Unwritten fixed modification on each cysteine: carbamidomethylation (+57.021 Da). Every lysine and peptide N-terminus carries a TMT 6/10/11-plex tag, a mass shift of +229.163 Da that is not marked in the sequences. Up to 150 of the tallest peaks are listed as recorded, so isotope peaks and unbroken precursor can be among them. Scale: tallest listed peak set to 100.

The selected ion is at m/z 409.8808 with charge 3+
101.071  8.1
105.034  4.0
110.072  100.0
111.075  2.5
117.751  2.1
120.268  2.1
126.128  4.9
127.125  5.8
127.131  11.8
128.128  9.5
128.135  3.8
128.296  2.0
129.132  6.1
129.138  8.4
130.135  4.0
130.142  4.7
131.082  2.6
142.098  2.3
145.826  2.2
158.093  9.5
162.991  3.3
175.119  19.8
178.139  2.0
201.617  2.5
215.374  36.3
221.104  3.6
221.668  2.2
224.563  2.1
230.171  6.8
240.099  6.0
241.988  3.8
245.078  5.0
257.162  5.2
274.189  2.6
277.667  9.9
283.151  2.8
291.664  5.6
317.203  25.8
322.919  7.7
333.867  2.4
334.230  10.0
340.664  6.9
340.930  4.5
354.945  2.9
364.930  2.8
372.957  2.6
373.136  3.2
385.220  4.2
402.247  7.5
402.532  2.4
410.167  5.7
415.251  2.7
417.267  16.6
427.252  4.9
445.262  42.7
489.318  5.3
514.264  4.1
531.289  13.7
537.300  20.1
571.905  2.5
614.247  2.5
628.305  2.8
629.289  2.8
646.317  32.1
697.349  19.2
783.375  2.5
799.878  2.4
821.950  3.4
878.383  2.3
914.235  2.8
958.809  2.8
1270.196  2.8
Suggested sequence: SQHDEQVR
Certainty: 0.99
Alternative assignments: none
Molecular formula: C47[13C]4H83N16[15N]O18
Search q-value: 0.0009
Measured neutral mass: 1226.621 Da
Ion assignments:
m/z 110.072: H immonium
m/z 445.262: b2+
m/z 646.317: y5+
m/z 317.203: b1+
m/z 175.119: y1+
m/z 697.349: b4+
m/z 417.267: a2+
m/z 531.289: y4+
m/z 127.131: reporter ion
m/z 128.128: reporter ion
m/z 158.093: y1-NH3+
m/z 129.138: reporter ion
m/z 101.071: Q immonium
m/z 402.247: y3+
m/z 340.664: b4-NH3++
m/z 230.171: tag ion
m/z 129.132: reporter ion
m/z 127.125: reporter ion
m/z 291.664: b3++
m/z 257.162: y2-NH3+
m/z 245.078: internal DE
m/z 427.252: b2-H2O+
m/z 126.128: reporter ion
m/z 130.142: reporter ion
m/z 385.220: y3-NH3+
m/z 514.264: y4-NH3+
m/z 130.135: reporter ion
m/z 128.135: reporter ion
m/z 373.136: internal DEQ
m/z 628.305: y5-H2O+
m/z 283.151: b3-NH3++
m/z 629.289: y5-NH3+
m/z 274.189: y2+
m/z 783.375: y6+
m/z 111.075: H immonium isotope

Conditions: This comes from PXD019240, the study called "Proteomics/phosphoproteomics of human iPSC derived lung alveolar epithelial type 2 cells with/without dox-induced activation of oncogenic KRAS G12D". Organism(s): Homo sapiens. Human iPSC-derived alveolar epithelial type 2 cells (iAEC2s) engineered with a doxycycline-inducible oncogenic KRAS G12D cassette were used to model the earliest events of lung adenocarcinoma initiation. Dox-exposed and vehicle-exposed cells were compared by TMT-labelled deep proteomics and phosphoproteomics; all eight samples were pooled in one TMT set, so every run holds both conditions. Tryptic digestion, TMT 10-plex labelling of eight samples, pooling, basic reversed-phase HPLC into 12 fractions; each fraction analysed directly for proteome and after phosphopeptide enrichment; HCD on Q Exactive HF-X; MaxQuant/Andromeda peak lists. Experimental condition: strain: iPSC line with NKX2-1 GFP and SFTPC tdTomato reporters; material: iPSC-derived alveolar epithelial type 2 cells; genotype: doxycycline-inducible KRAS G12D in AAVS1; extract: whole proteome; tmt mix: doxycycline vs vehicle. enzyme=trypsin. For these measurements the instrument was Q Exactive HF-X. Note that fragments of known charge are reported as if singly charged.